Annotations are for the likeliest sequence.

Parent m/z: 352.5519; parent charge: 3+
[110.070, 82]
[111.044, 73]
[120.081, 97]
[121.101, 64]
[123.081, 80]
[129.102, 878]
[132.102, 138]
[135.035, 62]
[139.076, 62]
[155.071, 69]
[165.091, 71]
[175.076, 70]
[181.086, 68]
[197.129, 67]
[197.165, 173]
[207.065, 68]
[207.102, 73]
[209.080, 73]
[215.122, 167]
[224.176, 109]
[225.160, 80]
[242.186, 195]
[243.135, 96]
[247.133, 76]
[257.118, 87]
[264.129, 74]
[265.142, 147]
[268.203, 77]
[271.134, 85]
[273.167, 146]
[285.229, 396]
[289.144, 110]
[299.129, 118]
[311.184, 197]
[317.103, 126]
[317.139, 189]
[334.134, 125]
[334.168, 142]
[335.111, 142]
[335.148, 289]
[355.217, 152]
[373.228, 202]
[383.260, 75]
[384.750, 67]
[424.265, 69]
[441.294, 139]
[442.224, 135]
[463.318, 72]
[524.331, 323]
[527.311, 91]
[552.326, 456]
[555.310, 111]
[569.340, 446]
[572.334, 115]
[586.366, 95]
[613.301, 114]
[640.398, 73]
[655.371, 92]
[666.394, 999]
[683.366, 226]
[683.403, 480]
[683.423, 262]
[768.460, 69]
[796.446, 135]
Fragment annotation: y1 at 132.102; y5 at 586.366; y6 at 683.423; b2 at 242.186; b3 at 373.228; b6 at 683.403; y2-NH3 at 243.135; y5-NH3 at 569.340; y6-NH3 at 666.394; b2-H2O at 224.176; b2-NH3 at 225.160; b3-H2O at 355.217; int PGR at 311.184; int PGRI at 424.265; int MPGR at 442.224; int PGRIQ at 552.326
Ranking:
- KLMPGRIQL (prob. 0.99)
PTMs: none
Calculated mass: 1054.6321 Da
Mass error: +1.7 ppm
Bonds covered: 5 of 8
Species: Homo sapiens
Order taken from the database: K1-L2, G5-R6, I7-Q8

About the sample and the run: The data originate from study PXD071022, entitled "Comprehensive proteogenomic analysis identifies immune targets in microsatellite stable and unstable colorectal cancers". The sample was obtained from Homo sapiens. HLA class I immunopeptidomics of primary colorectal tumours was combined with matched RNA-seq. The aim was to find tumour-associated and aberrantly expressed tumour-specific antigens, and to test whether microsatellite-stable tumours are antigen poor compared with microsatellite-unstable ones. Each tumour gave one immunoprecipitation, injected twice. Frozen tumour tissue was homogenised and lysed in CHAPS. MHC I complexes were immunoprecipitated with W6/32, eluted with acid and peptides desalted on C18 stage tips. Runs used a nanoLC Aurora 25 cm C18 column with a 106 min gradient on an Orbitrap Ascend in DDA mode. Recorded for this sample: material: primary tumor tissue (colon); clinical group: colorectal signet ring cell carcinoma; extract: HLA class I peptides (W6/32 immunoprecipitation). Sample preparation did not include digestion with a protease. Mass spectrometer: Orbitrap Ascend.